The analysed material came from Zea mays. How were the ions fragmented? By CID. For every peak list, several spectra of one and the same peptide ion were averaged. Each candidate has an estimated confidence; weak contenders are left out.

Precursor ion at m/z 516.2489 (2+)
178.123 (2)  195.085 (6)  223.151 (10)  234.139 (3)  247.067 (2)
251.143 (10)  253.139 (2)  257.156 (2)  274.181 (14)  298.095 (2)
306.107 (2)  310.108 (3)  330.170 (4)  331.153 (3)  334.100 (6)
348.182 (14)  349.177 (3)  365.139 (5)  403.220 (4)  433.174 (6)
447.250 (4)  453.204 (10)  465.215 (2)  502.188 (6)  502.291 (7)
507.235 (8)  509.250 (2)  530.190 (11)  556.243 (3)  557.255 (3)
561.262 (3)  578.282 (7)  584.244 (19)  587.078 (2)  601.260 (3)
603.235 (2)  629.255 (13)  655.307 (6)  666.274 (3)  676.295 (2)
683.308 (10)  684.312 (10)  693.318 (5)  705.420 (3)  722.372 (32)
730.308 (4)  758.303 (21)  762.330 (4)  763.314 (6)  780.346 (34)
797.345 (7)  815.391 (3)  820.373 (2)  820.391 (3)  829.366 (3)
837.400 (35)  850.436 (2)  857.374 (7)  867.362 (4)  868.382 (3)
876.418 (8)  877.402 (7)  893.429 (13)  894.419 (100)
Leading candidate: HGDGYVEVR
Chance of being right: 0.99
Molecular formula: C44H66N14O15 | Monoisotopic mass: 1030.4832 Da | Order not fixed by the main ion series: G4-Y5
Peak annotations: y8 (894.42); y7 (837.40); y6 (722.37); b7 (758.30); y2 (274.18); b6 (629.26); b5 (530.19); precursor-H2O²⁺ (507.24); y8-H2O (876.42); b8 (857.37); y4 (502.29); y8-NH3 (877.40); b2 (195.09); a5 (502.19); a7 (730.31); y3 (403.22); a6 (601.26); b3 (310.11); a8 (829.37); y2-NH3 (257.16); y7-NH3 (820.37)